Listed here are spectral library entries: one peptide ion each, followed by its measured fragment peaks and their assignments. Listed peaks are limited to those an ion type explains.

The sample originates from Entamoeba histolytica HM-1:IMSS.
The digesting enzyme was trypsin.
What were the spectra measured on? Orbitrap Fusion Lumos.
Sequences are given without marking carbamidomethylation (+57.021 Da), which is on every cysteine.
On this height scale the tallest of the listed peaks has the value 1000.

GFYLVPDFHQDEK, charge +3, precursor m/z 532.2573
177.102 <1000> (a2)
185.165 <277> (int(LV-CO))
197.128 <111> (int(VP))
205.097 <201> (b2)
213.087 <136> (int(PD))
213.160 <62> (int(LV))
249.160 <627> (int(YL-CO))
258.145 <214> (y2-H2O)
276.155 <188> (y2)
277.155 <625> (int(YL))
368.161 <121> (b3)
497.214 <63> (int(PDFH))
499.222 <69> (y8-H2O²⁺)
508.228 <841> (y8²⁺)
519.240 <117> (y4)
528.218 <74> (int(DFHQ))
557.763 <135> (y9²⁺)
625.275 <62> (int(PDFHQ))
656.301 <146> (y5)
740.300 <260> (int(PDFHQD))
803.366 <216> (y6)
918.398 <193> (y7)
1015.447 <772> (y8)
1114.518 <84> (y9)
Chance of being right: 99%

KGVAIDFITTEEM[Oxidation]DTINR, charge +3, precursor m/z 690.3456
175.119 <258> (y1)
185.092 <188> (int(TT-H2O))
203.103 <158> (int(TT))
215.139 <159> (int(IT))
231.098 <156> (int(TE))
289.162 <315> (y2)
356.230 <91> (b4)
402.246 <223> (y3)
469.314 <205> (b5)
503.294 <452> (y4)
584.341 <396> (b6)
618.321 <571> (y5)
701.357 <233> (y6-CH4SO)
731.408 <1000> (b7)
765.355 <334> (y6)
830.399 <386> (y7-CH4SO)
844.492 <511> (b8)
876.389 <87> (y7-H2O)
894.397 <465> (y7)
927.530 <184> (b9-H2O)
945.540 <168> (b9)
959.439 <199> (y8-CH4SO)
1005.430 <91> (y8-H2O)
1023.440 <304> (y8)
1046.591 <92> (b10)
1060.491 <209> (y9-CH4SO)
1124.489 <222> (y9)
1161.538 <217> (y10-CH4SO)
1225.538 <200> (y10)
Chance of being right: 99%

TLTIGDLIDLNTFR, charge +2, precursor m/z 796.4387
175.119 <62> (y1)
187.144 <891> (a2)
197.128 <40> (b2-H2O)
215.139 <467> (b2)
254.151 <19> (int(TIG-H2O))
272.160 <55> (int(TIG))
286.140 <56> (int(IGD))
298.176 <335> (b3-H2O)
316.187 <241> (b3)
322.188 <31> (y2)
387.187 <59> (int(TIGD))
399.224 <21> (int(IGDL))
411.260 <66> (b4-H2O)
423.235 <35> (y3)
537.277 <70> (y4)
583.309 <35> (b6-H2O)
601.321 <19> (b6)
650.362 <270> (y5)
696.393 <25> (b7-H2O)
765.388 <329> (y6)
878.472 <300> (y7)
991.556 <251> (y8)
1106.583 <209> (y9)
1145.593 <26> (y10-H2O)
1146.584 <36> (y10-NH3)
1163.604 <1000> (y10)
1276.689 <271> (y11)
1377.737 <268> (y12)
Chance of being right: 99%

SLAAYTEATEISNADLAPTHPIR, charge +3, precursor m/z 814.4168
173.128 <1000> (a2)
175.119 <109> (y1)
201.123 <716> (b2)
231.098 <107> (int(TE))
272.160 <641> (b3)
284.124 <76> (int(TEA-H2O))
302.135 <133> (int(TEA))
325.187 <66> (b4-H2O)
343.198 <207> (b4)
360.711 <86> (y6²⁺)
385.256 <384> (y3)
522.315 <70> (y4)
646.344 <61> (y12²⁺)
720.414 <914> (y6)
791.451 <359> (y7)
817.926 <69> (y15²⁺)
853.445 <97> (y16²⁺)
904.536 <255> (y8)
917.965 <66> (y17²⁺)
968.491 <132> (y18²⁺)
1019.565 <245> (y9)
1050.024 <84> (y19²⁺)
1204.646 <163> (y11)
1291.674 <558> (y12)
1404.758 <217> (y13)
1533.801 <112> (y14)
1634.845 <84> (y15)
Chance of being right: 99%

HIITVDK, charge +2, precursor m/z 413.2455
88.039 <133> (D immonium)
110.071 <1000> (H immonium)
129.102 <559> (y1-H2O)
130.086 <301> (y1-NH3)
147.113 <514> (y1)
215.139 <71> (int(IT))
223.155 <777> (a2)
251.150 <523> (b2)
262.139 <367> (y2)
346.223 <124> (b3-H2O)
361.209 <99> (y3)
364.235 <77> (b3)
447.272 <110> (b4-H2O)
462.257 <95> (y4)
465.283 <111> (b4)
575.339 <288> (y5)
688.424 <139> (y6)
Chance of being right: 99%

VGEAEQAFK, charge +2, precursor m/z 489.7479
120.081 <1000> (F immonium)
129.102 <264> (a2)
130.086 <83> (y1-NH3)
147.113 <187> (y1)
157.097 <292> (b2)
187.071 <75> (int(GE))
191.118 <89> (int(AF-CO))
219.112 <50> (int(AF))
258.108 <78> (int(EQ))
258.144 <105> (a3)
286.139 <65> (b3)
294.181 <115> (y2)
329.145 <64> (int(AEQ))
365.218 <117> (y3)
476.251 <52> (y4-NH3)
493.277 <109> (y4)
622.320 <83> (y5)
693.356 <278> (y6)
822.396 <163> (y7)
879.419 <827> (y8)
Chance of being right: 99%